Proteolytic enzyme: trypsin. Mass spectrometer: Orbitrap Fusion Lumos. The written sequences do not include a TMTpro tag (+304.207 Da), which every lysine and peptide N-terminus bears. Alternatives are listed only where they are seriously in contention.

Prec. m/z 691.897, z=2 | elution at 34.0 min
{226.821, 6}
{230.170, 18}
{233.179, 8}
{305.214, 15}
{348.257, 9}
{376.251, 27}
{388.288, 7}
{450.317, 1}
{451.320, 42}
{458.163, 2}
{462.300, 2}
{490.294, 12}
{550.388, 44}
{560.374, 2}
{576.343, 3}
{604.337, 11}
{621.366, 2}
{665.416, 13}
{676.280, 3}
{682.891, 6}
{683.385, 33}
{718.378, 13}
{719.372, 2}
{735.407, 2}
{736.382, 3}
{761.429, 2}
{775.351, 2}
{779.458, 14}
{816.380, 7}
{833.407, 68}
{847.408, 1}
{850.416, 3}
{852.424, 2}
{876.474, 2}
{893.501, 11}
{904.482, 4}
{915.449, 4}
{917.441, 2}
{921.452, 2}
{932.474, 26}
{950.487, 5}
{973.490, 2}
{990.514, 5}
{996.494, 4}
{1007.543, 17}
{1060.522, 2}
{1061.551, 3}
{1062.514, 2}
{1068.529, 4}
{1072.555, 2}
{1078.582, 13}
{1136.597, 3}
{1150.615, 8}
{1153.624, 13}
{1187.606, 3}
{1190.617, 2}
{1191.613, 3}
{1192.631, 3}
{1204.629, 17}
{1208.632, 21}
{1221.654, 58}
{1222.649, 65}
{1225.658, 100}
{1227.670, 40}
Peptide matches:
1. ANNNDVK	99%
Theoretical neutral mass: 1381.7811 Da
Bonds covered: 6 of 6
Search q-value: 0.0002
Stretches of unproven order: none
Labelled peaks:
cleaved tag 305.214
a1 348.257
b1 376.251
y1 451.320
internal NNND 458.163
a2 462.300
b2 490.294
y2 550.388
a3 576.343
b3 604.337
y3 665.416
prec-H2O^2+ 682.891
prec-NH3^2+ 683.385
b4 718.378
y4 779.458
b5-NH3 816.380
b5 833.407
y5-NH3 876.474
y5 893.501
a6 904.482
b6-NH3 915.449
b6 932.474
y6-NH3 990.514
y6 1007.543